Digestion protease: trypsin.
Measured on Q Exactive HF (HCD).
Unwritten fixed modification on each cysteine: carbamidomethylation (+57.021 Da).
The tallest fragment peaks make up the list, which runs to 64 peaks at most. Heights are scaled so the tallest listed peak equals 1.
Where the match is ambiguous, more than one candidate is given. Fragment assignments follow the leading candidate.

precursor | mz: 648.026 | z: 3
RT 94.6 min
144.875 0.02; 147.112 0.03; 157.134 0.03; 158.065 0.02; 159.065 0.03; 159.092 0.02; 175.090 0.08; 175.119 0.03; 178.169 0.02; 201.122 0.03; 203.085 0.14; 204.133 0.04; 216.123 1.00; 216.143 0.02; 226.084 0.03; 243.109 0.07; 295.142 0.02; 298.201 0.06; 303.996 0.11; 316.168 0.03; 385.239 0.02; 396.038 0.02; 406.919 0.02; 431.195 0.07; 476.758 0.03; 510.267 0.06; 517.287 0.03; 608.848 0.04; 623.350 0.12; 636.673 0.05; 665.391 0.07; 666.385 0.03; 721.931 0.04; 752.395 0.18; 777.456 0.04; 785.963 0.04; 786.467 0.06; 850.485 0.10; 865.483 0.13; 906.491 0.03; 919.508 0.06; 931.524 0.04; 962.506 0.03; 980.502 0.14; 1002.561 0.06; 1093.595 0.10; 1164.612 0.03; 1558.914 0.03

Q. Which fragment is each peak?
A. 850.485 = y15 2+, 243.109 = b2, 665.391 = y12 2+, 786.467 = y14 2+ M+1, 1002.561 = y9, 608.848 = y11 2+, 721.931 = y13 2+, 931.524 = y8, 777.456 = y14-NH3 2+, 204.133 = y2, 785.963 = y14 2+, 147.112 = y1, 226.084 = b2-NH3

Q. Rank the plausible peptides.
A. NQEQLLTLASILREEGK - 0.99

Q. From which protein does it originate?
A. Heme-binding protein 2 (HEBP2, A0AAA9TLP0), residues 200 to 216.

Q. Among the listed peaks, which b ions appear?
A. b2.